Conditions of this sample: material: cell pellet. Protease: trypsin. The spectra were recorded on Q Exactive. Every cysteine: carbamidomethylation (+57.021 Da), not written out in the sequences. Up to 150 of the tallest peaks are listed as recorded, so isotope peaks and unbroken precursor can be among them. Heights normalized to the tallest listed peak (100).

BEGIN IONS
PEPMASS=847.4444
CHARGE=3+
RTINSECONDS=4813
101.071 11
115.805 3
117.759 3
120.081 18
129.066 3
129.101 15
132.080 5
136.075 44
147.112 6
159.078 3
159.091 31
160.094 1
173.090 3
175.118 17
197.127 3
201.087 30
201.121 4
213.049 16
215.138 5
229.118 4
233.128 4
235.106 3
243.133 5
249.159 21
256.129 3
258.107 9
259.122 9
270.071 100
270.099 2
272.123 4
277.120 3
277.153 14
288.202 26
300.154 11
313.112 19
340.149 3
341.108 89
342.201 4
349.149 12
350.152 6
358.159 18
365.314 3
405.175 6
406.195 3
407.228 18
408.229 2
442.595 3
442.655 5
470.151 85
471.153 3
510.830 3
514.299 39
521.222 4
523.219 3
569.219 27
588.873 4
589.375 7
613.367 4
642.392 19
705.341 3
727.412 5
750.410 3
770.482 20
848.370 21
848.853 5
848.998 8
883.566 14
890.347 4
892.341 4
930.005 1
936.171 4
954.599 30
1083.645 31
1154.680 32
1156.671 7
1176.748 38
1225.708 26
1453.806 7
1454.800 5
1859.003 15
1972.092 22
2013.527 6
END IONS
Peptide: DN(-nh3)GAEVLYLEDLAAEAIKKPEIR 75%
Precursor neutral mass: 2539.311 Da
Assigned peaks: int(GA-CO) 101.071, int(GA) 129.066, imm(Y) 136.075, int(AE-CO) 173.090, y1 175.118, int(AE) 201.087, int(EV-CO) 201.121, b2 213.049, int(LE-CO) 215.138, int(EV) 229.118, int(LE) 243.133, int(LY-CO) 249.159, int(GAE) 258.107, b3 270.071, int(AAE) 272.123, int(LY) 277.153, y2 288.202, int(AEV) 300.154, a4 313.112, int(LED-H2O) 340.149, b4 341.108, int(EVL) 342.201, int(LED) 358.159, int(YLE) 406.195, b5 470.151, b5 isotope 471.153, y4 514.299, int(YLED) 521.222, b6 569.219, y11^2 613.367, y5 642.392, y13^2 727.412, y6 770.482, y7 883.566, y16^2 930.005, y8 954.599, y9 1083.645, y10 1154.680, y11 1225.708, y13 1453.806, y13 isotope 1454.800, y16 1859.003, y17 1972.092